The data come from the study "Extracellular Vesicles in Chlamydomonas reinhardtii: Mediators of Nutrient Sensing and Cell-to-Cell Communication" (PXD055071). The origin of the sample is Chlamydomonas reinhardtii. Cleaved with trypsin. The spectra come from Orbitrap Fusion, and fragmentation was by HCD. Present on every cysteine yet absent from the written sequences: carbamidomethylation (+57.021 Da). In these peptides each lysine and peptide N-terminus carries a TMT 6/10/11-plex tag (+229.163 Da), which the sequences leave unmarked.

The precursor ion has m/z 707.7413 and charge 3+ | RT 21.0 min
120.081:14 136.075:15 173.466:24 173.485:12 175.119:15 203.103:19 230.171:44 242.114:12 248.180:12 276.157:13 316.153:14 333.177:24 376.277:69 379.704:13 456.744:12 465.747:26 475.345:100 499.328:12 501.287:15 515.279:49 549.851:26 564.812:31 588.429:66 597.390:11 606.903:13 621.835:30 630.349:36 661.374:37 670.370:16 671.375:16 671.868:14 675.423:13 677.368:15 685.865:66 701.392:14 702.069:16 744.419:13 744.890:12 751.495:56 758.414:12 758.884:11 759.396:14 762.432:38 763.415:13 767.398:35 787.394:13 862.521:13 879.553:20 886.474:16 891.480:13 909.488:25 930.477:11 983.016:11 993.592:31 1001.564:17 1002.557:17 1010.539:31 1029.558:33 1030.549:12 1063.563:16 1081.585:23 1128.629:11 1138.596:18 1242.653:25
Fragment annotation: y(1) +K = 376.277, y(2) +V = 475.345, y(3) +I = 588.429, y(4) +Y = 751.495, y(5) +Q = 879.553, y(6) +N = 993.592, b(4)++ = 379.704, b(6) +AT = 930.477, b(6)++ = 465.747, b(7) +V = 1029.558, b(7)++ = 515.279, b(8) +V = 1128.629, b(8)++ = 564.812, b(9) +N = 1242.653, b(9)++ = 621.835, b(10)++ +Q = 685.865, b(11)++ +Y = 767.398, y(5)-NH3 = 862.521, b(6)-H2O++ = 456.744, b(11)-NH3++ = 758.884, a(7) = 1001.564, p-NH3+++ = 702.069, imm. Y = 136.075, tag ion = 230.171
Best match: RQEDATVVNQYIVK
Match confidence: very strong, 99%
Elemental formula: C88[13C]8H159N23[15N]2O28 | Theoretical neutral mass: 2120.1995 Da | Precursor error: +1.2 ppm | Explained intensity: 54% | Protein match: Uncharacterized protein (CHLRE_04g225200v5, A0A2K3DUK2) | Residues: 524-537 | Neutral mass: 2120.202 Da